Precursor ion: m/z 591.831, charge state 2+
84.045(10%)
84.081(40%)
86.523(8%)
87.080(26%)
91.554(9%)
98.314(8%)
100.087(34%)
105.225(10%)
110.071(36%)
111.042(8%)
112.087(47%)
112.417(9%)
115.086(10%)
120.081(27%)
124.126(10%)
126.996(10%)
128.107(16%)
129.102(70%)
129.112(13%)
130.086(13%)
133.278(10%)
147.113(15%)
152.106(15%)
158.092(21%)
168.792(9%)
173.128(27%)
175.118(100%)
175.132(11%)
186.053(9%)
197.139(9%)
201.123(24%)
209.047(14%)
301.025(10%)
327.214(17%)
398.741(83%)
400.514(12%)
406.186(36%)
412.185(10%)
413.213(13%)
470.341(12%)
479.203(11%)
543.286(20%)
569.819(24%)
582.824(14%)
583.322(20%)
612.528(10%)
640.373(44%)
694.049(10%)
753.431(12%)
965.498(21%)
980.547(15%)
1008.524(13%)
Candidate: VTADRPLPSAR
Probability: 99%
Mods: none
Molecular formula: C50H87N17O16
Explained intensity: 40%
Cleavages seen: 5 of 10
Protein match: Putative periplasmic serine endoprotease DegP-like (NITMOv2_2058, A0A0K2GC01)
Fragment matches: 175.118 y1 | 398.741 y7(2+) | 112.087 R-17 immonium | 640.373 y6 | 173.128 a2 | 201.123 b2 | 158.092 y1-17 | 583.322 precursor-17(2+) | 543.286 b5 | 582.824 precursor-18(2+) | 413.213 y4-17 | 129.112 R immonium | 753.431 b7

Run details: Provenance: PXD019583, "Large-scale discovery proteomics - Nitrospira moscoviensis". The sample was obtained from Nitrospira moscoviensis. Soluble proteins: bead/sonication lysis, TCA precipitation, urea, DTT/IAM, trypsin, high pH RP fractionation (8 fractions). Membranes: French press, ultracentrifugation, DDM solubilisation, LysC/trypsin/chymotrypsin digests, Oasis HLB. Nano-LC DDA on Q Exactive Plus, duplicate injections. The sample: run type: fraction series; strain: M-1; genome: NZ_CP011801.1; material: cells; medium: NOB mineral salts medium with nitrite; setting: membrane bioreactor, steady state; extract: soluble protein fraction, high pH reversed-phase fractionated; fraction: high pH fraction 3. Proteolysis was carried out with trypsin.